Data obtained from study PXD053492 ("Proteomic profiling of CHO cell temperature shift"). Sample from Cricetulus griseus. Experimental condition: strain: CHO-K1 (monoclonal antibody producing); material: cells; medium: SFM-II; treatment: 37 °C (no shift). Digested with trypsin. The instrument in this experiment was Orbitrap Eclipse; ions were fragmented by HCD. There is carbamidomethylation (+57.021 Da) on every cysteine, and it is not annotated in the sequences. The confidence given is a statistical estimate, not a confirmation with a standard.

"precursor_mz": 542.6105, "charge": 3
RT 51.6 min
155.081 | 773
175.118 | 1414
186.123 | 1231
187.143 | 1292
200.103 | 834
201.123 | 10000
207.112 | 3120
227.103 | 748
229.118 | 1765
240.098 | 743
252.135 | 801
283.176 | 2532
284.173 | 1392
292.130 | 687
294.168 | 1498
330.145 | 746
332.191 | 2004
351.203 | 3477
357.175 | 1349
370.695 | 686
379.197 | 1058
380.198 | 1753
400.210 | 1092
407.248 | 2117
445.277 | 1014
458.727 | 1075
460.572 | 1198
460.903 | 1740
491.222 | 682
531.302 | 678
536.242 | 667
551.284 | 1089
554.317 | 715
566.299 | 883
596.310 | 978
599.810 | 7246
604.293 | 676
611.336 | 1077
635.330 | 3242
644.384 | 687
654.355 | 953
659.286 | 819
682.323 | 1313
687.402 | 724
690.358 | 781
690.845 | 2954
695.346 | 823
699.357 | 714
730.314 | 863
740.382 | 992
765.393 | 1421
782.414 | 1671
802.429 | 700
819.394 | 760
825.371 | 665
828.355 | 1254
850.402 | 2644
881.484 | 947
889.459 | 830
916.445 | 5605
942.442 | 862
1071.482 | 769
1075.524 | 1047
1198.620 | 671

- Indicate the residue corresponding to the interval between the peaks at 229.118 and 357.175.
  The two peaks differ by 128.057; this matches glutamine (Q), residue mass 128.059.

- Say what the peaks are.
  175.118: y(1); 682.323: y(5); 819.394: y(6); 916.445: y(7); 458.727: y(7) 2+; 551.284: y(9) 2+; 1198.620: y(10); 599.810: y(10) 2+; 635.330: y(11) 2+; 699.357: y(12) 2+; 229.118: b(2); 357.175: b(3); 690.358: y(12)-H2O 2+; 690.845: y(12)-NH3 2+; 201.123: a(2); 155.081: int(PG); 186.123: int(GK); 200.103: int(QA); 283.176: int(PGK)

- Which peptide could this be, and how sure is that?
  DIQAPGKPHCFSLR
Reliability: secure

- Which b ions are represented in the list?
  b2 and b3.

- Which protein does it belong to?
  Elongator complex protein 1 (Elp1, G3H9F5), residues 14 to 27.